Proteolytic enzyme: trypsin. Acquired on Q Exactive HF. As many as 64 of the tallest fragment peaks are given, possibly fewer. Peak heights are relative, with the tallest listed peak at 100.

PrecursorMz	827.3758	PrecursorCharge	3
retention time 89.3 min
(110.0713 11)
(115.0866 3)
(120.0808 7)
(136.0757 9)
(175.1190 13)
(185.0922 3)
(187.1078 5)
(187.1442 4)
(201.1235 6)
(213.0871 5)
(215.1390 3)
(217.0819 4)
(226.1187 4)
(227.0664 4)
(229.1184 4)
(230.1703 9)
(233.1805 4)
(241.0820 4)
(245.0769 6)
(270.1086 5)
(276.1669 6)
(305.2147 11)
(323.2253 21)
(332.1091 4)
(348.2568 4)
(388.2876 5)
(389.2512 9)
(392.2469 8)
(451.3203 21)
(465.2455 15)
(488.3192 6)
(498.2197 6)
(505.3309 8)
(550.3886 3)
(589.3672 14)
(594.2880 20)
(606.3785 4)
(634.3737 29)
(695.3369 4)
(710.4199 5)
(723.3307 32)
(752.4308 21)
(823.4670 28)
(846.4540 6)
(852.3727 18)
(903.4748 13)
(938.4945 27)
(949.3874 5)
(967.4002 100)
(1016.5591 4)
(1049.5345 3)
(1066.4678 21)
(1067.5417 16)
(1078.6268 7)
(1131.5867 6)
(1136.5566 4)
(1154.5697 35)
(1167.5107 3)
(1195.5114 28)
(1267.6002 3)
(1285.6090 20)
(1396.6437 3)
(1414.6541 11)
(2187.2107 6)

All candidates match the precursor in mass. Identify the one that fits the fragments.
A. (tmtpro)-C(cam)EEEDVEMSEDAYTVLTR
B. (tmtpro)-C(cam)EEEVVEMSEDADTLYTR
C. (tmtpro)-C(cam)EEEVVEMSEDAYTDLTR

The answer is (tmtpro)-C(cam)EEEDVEMSEDAYTVLTR, option A.

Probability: 99%
Peak annotations:
| m/z | ion |
|---|---|
| 136.0757 | imm Y |
| 175.1190 | y1 |
| 187.1442 | internal LT-28 |
| 201.1235 | internal TV |
| 215.1390 | internal LT |
| 217.0819 | internal SE |
| 227.0664 | internal ED-18 |
| 229.1184 | internal VE |
| 245.0769 | internal ED |
| 276.1669 | y2 |
| 305.2147 | tag ion |
| 332.1091 | internal SED |
| 389.2512 | y3 |
| 465.2455 | b1 |
| 488.3192 | y4 |
| 589.3672 | y5 |
| 594.2880 | b2 |
| 695.3369 | a3 |
| 723.3307 | b3 |
| 752.4308 | y6 |
| 823.4670 | y7 |
| 852.3727 | b4 |
| 938.4945 | y8 |
| 949.3874 | b5-18 |
| 967.4002 | b5 |
| 1049.5345 | y9-18 |
| 1066.4678 | b6 |
| 1067.5417 | y9 |
| 1136.5566 | y10-18 |
| 1154.5697 | y10 |
| 1167.5107 | a7 |
| 1195.5114 | b7 |
| 1267.6002 | y11-18 |
| 1285.6090 | y11 |
| 1396.6437 | y12-18 |
| 1414.6541 | y12 |